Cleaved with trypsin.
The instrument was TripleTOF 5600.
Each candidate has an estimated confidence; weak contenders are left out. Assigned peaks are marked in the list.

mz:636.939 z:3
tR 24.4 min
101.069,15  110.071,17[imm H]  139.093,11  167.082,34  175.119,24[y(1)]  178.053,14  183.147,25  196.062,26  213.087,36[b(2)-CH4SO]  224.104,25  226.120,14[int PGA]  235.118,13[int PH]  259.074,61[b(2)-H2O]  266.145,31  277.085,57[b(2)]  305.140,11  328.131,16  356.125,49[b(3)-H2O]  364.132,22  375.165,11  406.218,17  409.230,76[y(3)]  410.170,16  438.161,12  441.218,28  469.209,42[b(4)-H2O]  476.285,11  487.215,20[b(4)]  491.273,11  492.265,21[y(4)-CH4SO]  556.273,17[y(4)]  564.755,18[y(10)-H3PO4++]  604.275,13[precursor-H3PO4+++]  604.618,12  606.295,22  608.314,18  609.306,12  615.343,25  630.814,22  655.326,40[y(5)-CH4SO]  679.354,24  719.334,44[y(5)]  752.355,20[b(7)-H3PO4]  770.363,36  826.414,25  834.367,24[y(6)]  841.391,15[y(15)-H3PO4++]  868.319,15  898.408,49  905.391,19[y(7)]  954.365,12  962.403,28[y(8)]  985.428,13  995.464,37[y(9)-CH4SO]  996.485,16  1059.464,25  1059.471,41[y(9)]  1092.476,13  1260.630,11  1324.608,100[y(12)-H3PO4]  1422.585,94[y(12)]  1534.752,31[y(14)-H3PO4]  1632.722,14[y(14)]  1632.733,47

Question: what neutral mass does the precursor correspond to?
1907.795 Da = 3 × (m/z − 1.00728).

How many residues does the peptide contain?
Peptide length = 16 residues.

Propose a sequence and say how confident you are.
EM[Oxidation]PLPVS[Phospho]PGADYM[Oxidation]PHR
P(correct): 99%
Next best: nothing close

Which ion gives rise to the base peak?
m/z 1324.608 represents y(12)-H3PO4, namely the last 12 residues (PVSPGADYMPHR), charge 1+ after loss of phosphoric acid.

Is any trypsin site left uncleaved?
The peptide contains none.